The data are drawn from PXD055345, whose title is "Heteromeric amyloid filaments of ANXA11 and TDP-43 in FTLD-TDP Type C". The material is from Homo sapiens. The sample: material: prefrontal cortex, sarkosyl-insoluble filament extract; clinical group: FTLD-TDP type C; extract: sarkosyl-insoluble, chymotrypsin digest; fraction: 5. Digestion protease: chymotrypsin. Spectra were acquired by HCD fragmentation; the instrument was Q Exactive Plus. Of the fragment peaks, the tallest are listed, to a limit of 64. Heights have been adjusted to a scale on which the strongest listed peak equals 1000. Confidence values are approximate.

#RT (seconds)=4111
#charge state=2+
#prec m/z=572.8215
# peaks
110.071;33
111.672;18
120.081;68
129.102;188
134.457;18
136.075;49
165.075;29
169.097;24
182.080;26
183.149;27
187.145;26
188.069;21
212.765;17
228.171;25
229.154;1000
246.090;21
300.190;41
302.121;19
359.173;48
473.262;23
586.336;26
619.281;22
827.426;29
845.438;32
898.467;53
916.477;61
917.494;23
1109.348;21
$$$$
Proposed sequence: VKNMITGTAPL 99%
PTMs: none | Molecular formula: C50H89N13O15S | Calculated mass: 1143.6322 Da | Mass error: -3.3 ppm | Intensity explained: 68% | Bond coverage: 5 of 10 | Protein: Elongation factor Tu, mitochondrial (TUFM, P49411) | Location: 137-147 | Species: Homo sapiens | Order taken from the database: V1-K2, N3-M4, T6-T8, P10-L11
Peak assignments:
229.15,y2
300.19,y3
917.49,y9
228.17,b2
473.26,b4
586.34,b5
916.48,b9
898.47,b9-H2O
169.10,internal AP
246.09,internal NM
359.17,internal NMI